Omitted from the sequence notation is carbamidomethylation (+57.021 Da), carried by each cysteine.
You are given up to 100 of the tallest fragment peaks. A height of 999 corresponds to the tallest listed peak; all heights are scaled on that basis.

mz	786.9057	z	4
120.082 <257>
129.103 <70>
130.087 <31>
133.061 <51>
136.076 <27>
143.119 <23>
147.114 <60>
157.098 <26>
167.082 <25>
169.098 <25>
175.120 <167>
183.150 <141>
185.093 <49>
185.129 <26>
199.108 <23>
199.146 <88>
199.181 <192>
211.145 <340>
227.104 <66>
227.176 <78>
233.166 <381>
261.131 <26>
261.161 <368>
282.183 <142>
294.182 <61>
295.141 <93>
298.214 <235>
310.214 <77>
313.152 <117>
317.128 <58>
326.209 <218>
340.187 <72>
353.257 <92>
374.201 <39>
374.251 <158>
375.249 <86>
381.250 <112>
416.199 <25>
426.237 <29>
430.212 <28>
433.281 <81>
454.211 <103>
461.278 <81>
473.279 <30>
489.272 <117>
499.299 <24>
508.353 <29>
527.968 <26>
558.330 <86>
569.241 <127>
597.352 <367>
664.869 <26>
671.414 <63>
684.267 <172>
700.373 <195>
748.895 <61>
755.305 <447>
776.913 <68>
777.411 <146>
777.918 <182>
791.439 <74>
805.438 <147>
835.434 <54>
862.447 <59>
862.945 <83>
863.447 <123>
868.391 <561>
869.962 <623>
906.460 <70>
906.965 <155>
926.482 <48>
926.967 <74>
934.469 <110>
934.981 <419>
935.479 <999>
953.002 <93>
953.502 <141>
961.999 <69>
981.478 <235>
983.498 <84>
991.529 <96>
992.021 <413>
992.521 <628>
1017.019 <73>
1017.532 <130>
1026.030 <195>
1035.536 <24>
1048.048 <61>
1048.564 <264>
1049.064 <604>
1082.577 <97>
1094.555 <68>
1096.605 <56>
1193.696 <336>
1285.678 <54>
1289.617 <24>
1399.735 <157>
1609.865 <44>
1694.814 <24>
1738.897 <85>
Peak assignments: 869.962: b15^2, 868.391: y7, 755.305: y6, 120.082: F immonium, 298.214: int. IIA, 981.478: y8, 1026.030: b18^2, 700.373: b12^2, 684.267: y5, 1399.735: b12, 805.438: b14^2, 953.502: b17-17^2, 1017.532: b9-18, 569.241: y4, 313.152: int. PSQ, 454.211: y3, 1082.577: b19^2, 953.002: b17-18^2, 295.141: int. PSQ-18, 1738.897: b15, 1017.019: b18-18^2, 340.187: int. PIE, 129.103: a2, 961.999: b17^2, 1094.555: y9, 294.182: y2, 748.895: b13^2, 147.114: y1, 317.128: b3, 1285.678: b11, 1609.865: b14, 130.087: y1-17, 426.237: int. PSQL, 430.212: int. GCVL, 157.098: b2, 416.199: b4, 1035.536: b9
Likeliest peptide: VGCVLLQQHHLNPIEPSQLIIADDCFK
Estimated probability: 0.99
Mods: only the fixed ones
Theoretical neutral mass: 3143.5896 Da
Error: +1.3 ppm
Share of listed intensity explained: 35%
Bonds covered: 19 of 26
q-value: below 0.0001
Protein match: Amidase 1 (AMI1, Q9FR37)
Taxon: Arabidopsis thaliana
Neutral mass: 3143.594 Da

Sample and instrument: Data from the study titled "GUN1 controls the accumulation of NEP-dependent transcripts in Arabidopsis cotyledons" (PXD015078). The analysed material came from Arabidopsis thaliana. Recorded for this sample: strain: Col-0; genotype: wild type; material: seedlings (cotyledons); treatment: none (no lincomycin); time: 6 days after sowing; extract: soluble protein fraction. Digestion: trypsin. MS used: Q Exactive.